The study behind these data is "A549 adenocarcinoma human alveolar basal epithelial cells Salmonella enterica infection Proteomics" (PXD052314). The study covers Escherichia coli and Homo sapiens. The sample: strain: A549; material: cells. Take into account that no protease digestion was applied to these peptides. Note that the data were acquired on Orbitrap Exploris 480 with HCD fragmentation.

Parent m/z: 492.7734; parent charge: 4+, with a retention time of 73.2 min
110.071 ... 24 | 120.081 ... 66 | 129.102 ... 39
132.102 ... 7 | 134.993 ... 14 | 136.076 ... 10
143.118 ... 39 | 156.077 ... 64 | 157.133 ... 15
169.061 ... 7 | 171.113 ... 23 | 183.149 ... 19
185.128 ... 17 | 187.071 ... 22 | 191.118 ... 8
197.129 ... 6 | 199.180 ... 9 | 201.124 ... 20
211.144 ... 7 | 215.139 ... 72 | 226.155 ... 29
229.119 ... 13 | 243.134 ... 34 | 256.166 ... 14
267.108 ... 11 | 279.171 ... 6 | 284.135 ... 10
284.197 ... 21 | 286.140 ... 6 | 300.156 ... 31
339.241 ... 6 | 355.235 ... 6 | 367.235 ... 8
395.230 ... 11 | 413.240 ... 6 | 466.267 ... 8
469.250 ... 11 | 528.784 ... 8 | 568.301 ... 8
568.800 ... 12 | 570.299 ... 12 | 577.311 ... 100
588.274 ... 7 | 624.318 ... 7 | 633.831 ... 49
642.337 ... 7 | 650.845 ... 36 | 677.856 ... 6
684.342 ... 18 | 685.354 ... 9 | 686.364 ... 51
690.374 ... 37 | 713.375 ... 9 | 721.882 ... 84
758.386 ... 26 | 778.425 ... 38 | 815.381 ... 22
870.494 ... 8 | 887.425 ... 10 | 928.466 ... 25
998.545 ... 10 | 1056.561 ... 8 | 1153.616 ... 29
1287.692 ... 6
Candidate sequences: {"IEGLLAAFPKLMNTGKQH": "firm, 99%"}
Modifications: none
Molecular formula: C89H146N24O24S
Calculated monoisotopic mass: 1967.0663 Da
Precursor mass error: -0.9 ppm
Share of listed intensity explained: 74%
Protein match: Coatomer subunit delta (ARCN1, P48444)
Location: 29-46
Neutral mass: 1967.064 Da
Stretches of unproven order: I1-E2, G15-K16
Fragment ions:
110.071 ... 24 Imm-H | 120.081 ... 66 Imm-F | 129.102 ... 39 ?
132.102 ... 7 ? | 134.993 ... 14 ? | 136.076 ... 10 ?
143.118 ... 39 internal GL-CO | 156.077 ... 64 y1 | 157.133 ... 15 internal LA-CO
169.061 ... 7 internal EG-H2O | 171.113 ... 23 internal GL | 183.149 ... 19 ?
185.128 ... 17 internal LA | 187.071 ... 22 internal EG | 191.118 ... 8 ?
197.129 ... 6 ? | 199.180 ... 9 ? | 201.124 ... 20 ?
211.144 ... 7 ? | 215.139 ... 72 a2 | 226.155 ... 29 internal PK
229.119 ... 13 ? | 243.134 ... 34 b2 | 256.166 ... 14 internal LAA
267.108 ... 11 y2-NH3 | 279.171 ... 6 ? | 284.135 ... 10 y2
284.197 ... 21 internal GLL | 286.140 ... 6 ? | 300.156 ... 31 b3
339.241 ... 6 internal PKL | 355.235 ... 6 internal GLLA | 367.235 ... 8 ?
395.230 ... 11 b4-H2O | 413.240 ... 6 b4 | 466.267 ... 8 ?
469.250 ... 11 y4 | 528.784 ... 8 y9^2+ | 568.301 ... 8 y10-H2O^2+
568.800 ... 12 y10-NH3^2+ | 570.299 ... 12 y5 | 577.311 ... 100 y10^2+
588.274 ... 7 ? | 624.318 ... 7 ? | 633.831 ... 49 ?
642.337 ... 7 y11-NH3^2+ | 650.845 ... 36 y11^2+ | 677.856 ... 6 y12-NH3^2+
684.342 ... 18 y6 | 685.354 ... 9 ? | 686.364 ... 51 y12^2+
690.374 ... 37 ? | 713.375 ... 9 y13-NH3^2+ | 721.882 ... 84 y13^2+
758.386 ... 26 ? | 778.425 ... 38 y14^2+ | 815.381 ... 22 y7
870.494 ... 8 ? | 887.425 ... 10 ? | 928.466 ... 25 y8
998.545 ... 10 ? | 1056.561 ... 8 y9 | 1153.616 ... 29 y10
1287.692 ... 6 ?